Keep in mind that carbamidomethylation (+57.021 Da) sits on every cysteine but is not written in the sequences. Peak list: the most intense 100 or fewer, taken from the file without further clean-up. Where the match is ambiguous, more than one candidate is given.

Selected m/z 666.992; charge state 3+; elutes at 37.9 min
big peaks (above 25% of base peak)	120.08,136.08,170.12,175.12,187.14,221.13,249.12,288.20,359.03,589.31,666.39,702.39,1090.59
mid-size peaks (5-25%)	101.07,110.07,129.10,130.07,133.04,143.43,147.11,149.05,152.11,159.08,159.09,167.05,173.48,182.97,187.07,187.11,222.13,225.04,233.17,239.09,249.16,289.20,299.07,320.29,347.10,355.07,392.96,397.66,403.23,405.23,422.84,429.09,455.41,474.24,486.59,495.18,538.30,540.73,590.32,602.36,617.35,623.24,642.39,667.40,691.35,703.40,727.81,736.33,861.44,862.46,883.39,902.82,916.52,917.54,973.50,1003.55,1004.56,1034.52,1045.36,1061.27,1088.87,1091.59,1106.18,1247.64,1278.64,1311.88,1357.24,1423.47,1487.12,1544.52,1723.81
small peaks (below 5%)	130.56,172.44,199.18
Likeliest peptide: TFVSGACDASSK[hydroxyisobutyryl]LWDIR
Est. probability: 90%
Modified residues: hydroxyisobutyrylation on K12; Calculated monoisotopic mass: 1997.9517 Da; Explained intensity: 41%; Backbone bonds with an ion: 9 of 16; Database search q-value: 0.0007; Source protein: Guanine nucleotide-binding protein subunit beta-4 (Gnb4, P29387); Location: 198-214; Protein's organism: Mus musculus; Observed mass: 1997.954 Da
Fragment ions: 120.08 -> Imm-F | 133.04 -> Imm-C(cam) | 159.09 -> Imm-W | 175.12 -> y1 | 221.13 -> a2 | 222.13 -> a2 M+1 | 249.12 -> b2 | 288.20 -> y2 | 289.20 -> y2 M+1 | 347.10 -> int(ACD) | 403.23 -> y3 | 474.24 -> b5-H2O | 589.31 -> y4 | 590.32 -> y4 M+1 | 702.39 -> y5 | 703.40 -> y5 M+1 | 916.52 -> y6 | 1003.55 -> y7 | 1004.56 -> y7 M+1 | 1090.59 -> y8 | 1091.59 -> y8 M+1

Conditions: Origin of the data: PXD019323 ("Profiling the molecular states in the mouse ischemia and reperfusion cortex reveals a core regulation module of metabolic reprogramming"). This one is from Mus musculus. The digesting enzyme was trypsin. Tandem mass spectra were obtained on Q Exactive Plus by means of HCD fragmentation.